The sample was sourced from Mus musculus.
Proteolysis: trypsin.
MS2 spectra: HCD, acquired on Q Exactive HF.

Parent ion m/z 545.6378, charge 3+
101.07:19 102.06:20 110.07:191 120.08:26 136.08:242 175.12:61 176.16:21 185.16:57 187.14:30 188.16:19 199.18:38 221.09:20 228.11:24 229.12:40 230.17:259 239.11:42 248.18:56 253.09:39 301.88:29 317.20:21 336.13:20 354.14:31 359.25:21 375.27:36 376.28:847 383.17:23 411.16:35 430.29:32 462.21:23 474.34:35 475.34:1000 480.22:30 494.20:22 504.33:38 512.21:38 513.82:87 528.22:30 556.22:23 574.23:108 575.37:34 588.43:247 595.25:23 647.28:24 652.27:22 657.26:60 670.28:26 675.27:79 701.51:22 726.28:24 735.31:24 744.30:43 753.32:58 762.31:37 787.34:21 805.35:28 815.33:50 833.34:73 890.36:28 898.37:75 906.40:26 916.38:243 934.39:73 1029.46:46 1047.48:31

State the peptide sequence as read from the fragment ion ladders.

The 3+ precursor at m/z 545.6378 corresponds to a neutral mass of 1633.892 Da.

Here is the y series, read from the C-terminus and starting from water plus a proton (19.018):
y1 376.28: +357.26 = K(+229.16)
y2 475.34: +99.06 = V
y3 588.43: +113.09 = L/I
y4 701.51: +113.08 = L/I
Step from the final y ion to the whole peptide (MH+): 933.39 = a gap (residues unknown)

Series: b; read from: N-terminus; start: a proton (1.007):
b2 221.09: +220.08 = perhaps G + Y (order unknown)
b(n) 574.23: +353.14 = a gap (residues unknown)
b(n) 675.27: +101.04 = T
b(n) 762.31: +87.04 = S
b(n) 833.34: +71.03 = A
b(n) 934.39: +101.05 = T
b(n) 1047.48: +113.09 = L/I
Taking water and the last b ion from MH+ leaves 569.41 = a gap (residues unknown)

That gives [220.08][353.14]TSATLLVK(tmt); these steps do not settle the rest. L = Leu or Ile.

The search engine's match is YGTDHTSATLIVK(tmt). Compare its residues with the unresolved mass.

220.08 Da is YG, whose residues add up to 220.085.
353.14 Da is TDH, whose residues add up to 353.134.
Its calculated mass is 1633.888 Da, and the precursor gives 1633.892.

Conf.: high, 99%
Peak assignments: 110.07 -> H immonium | 136.08 -> Y immonium | 221.09 -> b(2) | 230.17 -> intact tag | 239.11 -> HT internal | 253.09 -> DH internal | 336.13 -> TDH-H2O internal | 354.14 -> TDH internal | 359.25 -> y(1)-NH3 | 376.28 -> y(1) | 411.16 -> GTDH internal | 475.34 -> y(2) | 556.22 -> b(5)-H2O | 574.23 -> b(5) | 588.43 -> y(3) | 647.28 -> a(6) | 657.26 -> b(6)-H2O | 675.27 -> b(6) | 701.51 -> y(4) | 744.30 -> b(7)-H2O | 762.31 -> b(7) | 805.35 -> a(8) | 815.33 -> b(8)-H2O | 833.34 -> b(8) | 906.40 -> a(9) | 916.38 -> b(9)-H2O | 934.39 -> b(9) | 1029.46 -> b(10)-H2O | 1047.48 -> b(10)